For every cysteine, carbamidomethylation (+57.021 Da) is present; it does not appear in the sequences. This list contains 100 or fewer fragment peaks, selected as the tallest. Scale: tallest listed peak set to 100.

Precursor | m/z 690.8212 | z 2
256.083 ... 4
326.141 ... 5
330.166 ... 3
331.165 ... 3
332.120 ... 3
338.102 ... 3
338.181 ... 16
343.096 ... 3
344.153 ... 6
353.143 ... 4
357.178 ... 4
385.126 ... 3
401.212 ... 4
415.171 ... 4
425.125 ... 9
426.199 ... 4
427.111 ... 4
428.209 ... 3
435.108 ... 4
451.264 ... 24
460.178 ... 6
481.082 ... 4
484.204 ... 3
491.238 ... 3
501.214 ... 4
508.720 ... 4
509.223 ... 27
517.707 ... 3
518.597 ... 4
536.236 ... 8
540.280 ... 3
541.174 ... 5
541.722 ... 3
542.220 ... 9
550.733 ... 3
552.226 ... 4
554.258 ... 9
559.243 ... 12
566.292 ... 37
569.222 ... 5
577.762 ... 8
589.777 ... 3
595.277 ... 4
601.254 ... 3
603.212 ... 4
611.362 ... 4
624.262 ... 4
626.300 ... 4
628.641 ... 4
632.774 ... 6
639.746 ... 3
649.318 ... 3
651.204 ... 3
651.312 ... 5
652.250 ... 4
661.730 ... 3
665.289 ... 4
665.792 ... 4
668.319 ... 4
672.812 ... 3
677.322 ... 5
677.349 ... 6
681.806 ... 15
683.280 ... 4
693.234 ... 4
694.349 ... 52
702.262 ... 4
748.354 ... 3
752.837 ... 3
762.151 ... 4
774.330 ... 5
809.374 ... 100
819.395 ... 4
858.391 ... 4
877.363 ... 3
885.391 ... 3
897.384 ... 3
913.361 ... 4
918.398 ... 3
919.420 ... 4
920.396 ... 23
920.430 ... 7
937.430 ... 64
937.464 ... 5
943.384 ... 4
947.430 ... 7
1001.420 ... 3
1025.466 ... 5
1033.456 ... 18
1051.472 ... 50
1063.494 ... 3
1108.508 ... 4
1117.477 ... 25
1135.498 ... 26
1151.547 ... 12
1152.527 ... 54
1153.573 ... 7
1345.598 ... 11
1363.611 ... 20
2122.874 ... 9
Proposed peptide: EVTNQDQDLYR (confidence 99%)
Molecular formula: C57H89N17O23
Calculated mass: 1379.6317 Da
Mass error: -2.8 ppm
Explained intensity: 56%
Cleavages seen: 9 of 10
Protein: Receptor-type tyrosine-protein phosphatase kappa (ptprk, A0A8C9Z7H3)
Neutral mass: 1379.628 Da
Order not shown by the fragments: Y10-R11
Assigned peaks: 809.374 -> y6 | 937.430 -> y7 | 1152.527 -> y9 | 694.349 -> y5 | 1051.472 -> y8 | 566.292 -> y4 | 1135.498 -> y9-NH3 | 451.264 -> y3 | 920.396 -> y7-NH3 | 1033.456 -> y8-H2O | 338.181 -> y2 | 681.806 -> p-H2O++ | 554.258 -> b5-H2O | 344.153 -> int TNQ | 1025.466 -> b9-H2O | 677.322 -> y5-NH3 | 357.178 -> int QDL | 426.199 -> b4-H2O | 919.420 -> y7-H2O | 913.361 -> b8-NH3 | 626.300 -> y10++ | 330.166 -> b3

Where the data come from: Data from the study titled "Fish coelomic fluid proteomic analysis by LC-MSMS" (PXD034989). Protease used: trypsin. Mass spectrometer used: timsTOF Pro.